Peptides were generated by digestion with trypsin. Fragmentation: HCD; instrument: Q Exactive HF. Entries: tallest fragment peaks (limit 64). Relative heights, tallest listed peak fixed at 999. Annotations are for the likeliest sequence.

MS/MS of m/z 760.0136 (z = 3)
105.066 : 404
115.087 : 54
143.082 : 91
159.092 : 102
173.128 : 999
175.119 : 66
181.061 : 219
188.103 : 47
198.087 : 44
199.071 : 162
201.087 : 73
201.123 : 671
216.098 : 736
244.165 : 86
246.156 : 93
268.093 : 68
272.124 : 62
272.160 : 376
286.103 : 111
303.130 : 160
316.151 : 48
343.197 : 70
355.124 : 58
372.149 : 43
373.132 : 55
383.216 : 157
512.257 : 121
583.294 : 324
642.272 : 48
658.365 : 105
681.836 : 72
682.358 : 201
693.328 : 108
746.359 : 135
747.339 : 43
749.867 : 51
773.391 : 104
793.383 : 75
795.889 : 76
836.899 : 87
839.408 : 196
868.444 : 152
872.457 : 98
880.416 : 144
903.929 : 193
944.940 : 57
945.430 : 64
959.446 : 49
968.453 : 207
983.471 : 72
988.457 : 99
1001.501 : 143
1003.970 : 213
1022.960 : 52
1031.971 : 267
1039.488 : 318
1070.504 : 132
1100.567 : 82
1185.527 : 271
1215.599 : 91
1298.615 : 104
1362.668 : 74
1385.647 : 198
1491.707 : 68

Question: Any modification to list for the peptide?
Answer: No.

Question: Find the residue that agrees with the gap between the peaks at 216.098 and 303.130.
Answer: With a residue mass of 87.032, serine (S) matches the gap of 87.032.

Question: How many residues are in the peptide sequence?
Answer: Its length is 21 residues.

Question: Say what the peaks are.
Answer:
| m/z | ion |
|---|---|
| 175.12 | y1 |
| 246.16 | y2 |
| 383.22 | y3 |
| 512.26 | y4 |
| 583.29 | y5 |
| 682.36 | y6 |
| 868.44 | y7 |
| 983.47 | y8 |
| 1070.50 | y9 |
| 1185.53 | y10 |
| 1298.62 | y11 |
| 1385.65 | y12 |
| 693.33 | y12 2+ |
| 749.87 | y13 2+ |
| 793.38 | y14 2+ |
| 836.90 | y15 2+ |
| 880.42 | y16 2+ |
| 944.94 | y17 2+ |
| 988.46 | y18 2+ |
| 1031.97 | y19 2+ |
| 216.10 | b2 |
| 303.13 | b3 |
| 1022.96 | y19-H2O 2+ |
| 198.09 | b2-H2O |
| 199.07 | b2-NH3 |
| 286.10 | b3-NH3 |
| 372.15 | b4-H2O |
| 373.13 | b4-NH3 |
| 188.10 | a2 |
| 201.09 | int AE |
| 316.15 | int SID |
| 159.09 | immonium W |

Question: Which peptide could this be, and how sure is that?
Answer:
1. SQSSESSSLSIDSDWVAEHAR (confident)
Likely interfering peptide: SLAAEESVEFDVEVDNSGRPK (3+, m/z 760.03): b2 201.12, y2 244.17, b3 272.16, b4 343.20, y6 658.37, y7 773.39, y8 872.46, y9 1001.50, y10 1100.57, y11 1215.60, y12 1362.67, y13 1491.71